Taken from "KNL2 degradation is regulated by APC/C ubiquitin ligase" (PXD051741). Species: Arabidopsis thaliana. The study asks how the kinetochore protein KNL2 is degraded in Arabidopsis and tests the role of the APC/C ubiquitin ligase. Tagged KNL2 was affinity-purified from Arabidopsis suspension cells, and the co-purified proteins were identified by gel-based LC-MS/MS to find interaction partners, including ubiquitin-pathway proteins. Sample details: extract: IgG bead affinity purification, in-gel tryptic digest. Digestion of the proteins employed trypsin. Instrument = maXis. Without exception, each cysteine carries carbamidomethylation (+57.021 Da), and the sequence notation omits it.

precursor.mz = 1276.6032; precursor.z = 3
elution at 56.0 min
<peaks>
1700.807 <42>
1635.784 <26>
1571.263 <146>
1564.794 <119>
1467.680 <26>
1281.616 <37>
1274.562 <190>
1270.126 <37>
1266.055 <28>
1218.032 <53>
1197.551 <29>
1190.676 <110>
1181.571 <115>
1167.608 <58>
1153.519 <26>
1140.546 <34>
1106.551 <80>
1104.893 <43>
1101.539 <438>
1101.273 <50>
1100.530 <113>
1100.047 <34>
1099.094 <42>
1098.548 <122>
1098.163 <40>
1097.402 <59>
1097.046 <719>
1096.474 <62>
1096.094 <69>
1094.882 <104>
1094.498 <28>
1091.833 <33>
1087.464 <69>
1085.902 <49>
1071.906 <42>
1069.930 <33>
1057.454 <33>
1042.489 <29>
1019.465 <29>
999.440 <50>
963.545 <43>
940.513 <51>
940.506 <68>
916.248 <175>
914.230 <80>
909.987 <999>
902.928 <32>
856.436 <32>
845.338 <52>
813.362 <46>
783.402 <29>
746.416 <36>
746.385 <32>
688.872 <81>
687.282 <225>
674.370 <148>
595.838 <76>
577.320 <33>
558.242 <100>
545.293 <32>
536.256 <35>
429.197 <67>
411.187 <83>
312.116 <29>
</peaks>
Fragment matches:
m/z 312.116: b3-H2O
m/z 411.187: b4-H2O
m/z 429.197: b4
m/z 558.242: b5
m/z 687.282: b6
m/z 688.872: y12(2+)
m/z 940.506: y8
m/z 1181.571: y21(2+)
m/z 1571.263: y29(2+)
m/z 1635.784: y30(2+)
Top hit: (ac)-ADTVEEPQLQNGAAPAESETEQNPIPEPQLQTEPK (60%) / other (40%)
Precursor neutral mass: 3826.788 Da